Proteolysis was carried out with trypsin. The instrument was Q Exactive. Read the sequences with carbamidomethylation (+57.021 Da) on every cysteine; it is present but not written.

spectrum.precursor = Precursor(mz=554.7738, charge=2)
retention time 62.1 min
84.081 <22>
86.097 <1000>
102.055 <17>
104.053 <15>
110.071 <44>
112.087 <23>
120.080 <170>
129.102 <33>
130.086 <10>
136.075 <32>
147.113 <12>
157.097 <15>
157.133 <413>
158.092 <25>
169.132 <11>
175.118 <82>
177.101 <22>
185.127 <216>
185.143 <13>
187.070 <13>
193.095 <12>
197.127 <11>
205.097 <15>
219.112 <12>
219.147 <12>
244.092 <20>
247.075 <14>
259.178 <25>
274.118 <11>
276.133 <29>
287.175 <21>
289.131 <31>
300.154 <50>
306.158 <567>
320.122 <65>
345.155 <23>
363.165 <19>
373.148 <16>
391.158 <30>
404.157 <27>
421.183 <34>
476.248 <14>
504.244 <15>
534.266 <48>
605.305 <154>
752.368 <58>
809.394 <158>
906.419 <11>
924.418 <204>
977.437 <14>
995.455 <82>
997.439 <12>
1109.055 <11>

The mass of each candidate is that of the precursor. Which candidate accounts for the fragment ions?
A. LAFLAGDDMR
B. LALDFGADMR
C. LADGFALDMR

Answer: C, LADGFALDMR.

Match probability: 0.99
Annotated peaks: y1 175.118 | y2 306.158 | y3 421.183 | y4 534.266 | y5 605.305 | y6 752.368 | y7 809.394 | y8 924.418 | y9 995.455 | b2 185.127 | b3 300.154 | b5 504.244 | y1-NH3 158.092 | y2-NH3 289.131 | y3-NH3 404.157 | y9-H2O 977.437 | a2 157.133 | a5 476.248 | int(GF-CO) 177.101 | int(AD) 187.070 | int(GF) 205.097 | int(FA) 219.112 | int(ADG) 244.092 | int(DM) 247.075 | int(GFA) 276.133 | int(DGF) 320.122 | int(ADGF) 391.158 | Imm-L/I 86.097 | Imm-M 104.053 | Imm-R-NH3 112.087 | Imm-F 120.080